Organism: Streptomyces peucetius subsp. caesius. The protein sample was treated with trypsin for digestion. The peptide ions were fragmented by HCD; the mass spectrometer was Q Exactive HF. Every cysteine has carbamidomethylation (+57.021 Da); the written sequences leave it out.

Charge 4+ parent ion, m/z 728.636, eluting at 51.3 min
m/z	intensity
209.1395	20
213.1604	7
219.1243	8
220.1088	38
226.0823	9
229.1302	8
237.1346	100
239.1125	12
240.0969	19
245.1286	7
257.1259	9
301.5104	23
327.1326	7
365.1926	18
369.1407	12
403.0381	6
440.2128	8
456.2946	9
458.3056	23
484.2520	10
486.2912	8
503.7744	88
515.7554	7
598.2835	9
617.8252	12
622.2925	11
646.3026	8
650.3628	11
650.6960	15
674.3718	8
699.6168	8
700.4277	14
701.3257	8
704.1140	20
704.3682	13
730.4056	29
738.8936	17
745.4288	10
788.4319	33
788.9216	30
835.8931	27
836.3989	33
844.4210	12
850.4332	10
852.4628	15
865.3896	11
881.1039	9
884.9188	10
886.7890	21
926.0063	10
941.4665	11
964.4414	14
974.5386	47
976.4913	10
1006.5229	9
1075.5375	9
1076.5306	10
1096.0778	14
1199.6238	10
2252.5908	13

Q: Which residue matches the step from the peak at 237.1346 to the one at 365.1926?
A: With a residue mass of 128.0586, glutamine (Q) matches the gap of 128.0580.

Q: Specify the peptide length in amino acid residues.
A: It contains 24 residues.

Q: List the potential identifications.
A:
1) VHQQEVNEPFKVLELDNRYDVIAR [very strong, 99%]

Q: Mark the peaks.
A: 209.14: a(2) | 213.16: internal VL | 219.12: b(2)-H2O | 229.13: y(2)-NH3 | 237.13: b(2) | 245.13: internal PF | 257.13: internal QQ | 365.19: b(3) | 440.21: internal VNEP | 458.31: y(4) | 503.77: y(8)^2 | 617.83: y(10)^2 | 622.29: b(5) | 738.89: y(12)^2 | 788.43: y(13)^2 | 852.46: y(14)^2 | 926.01: y(15)^2 | 964.44: b(8) | 974.54: y(16)^2 | 1006.52: y(8) | 1096.08: y(18)^2

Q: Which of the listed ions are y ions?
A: y4, y8, y10, y12, y13, y14, y15, y16 and y18.